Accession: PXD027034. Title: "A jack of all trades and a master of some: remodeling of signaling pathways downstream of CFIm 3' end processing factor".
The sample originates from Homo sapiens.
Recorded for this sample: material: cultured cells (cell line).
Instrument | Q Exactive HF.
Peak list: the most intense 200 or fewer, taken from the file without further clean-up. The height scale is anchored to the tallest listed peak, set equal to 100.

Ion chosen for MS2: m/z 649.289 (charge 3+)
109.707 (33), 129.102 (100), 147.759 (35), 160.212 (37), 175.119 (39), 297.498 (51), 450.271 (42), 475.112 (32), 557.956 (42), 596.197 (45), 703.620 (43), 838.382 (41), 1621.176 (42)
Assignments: no ion series assigned
Plausible peptides: not identified
Precursor neutral mass: 1944.845 Da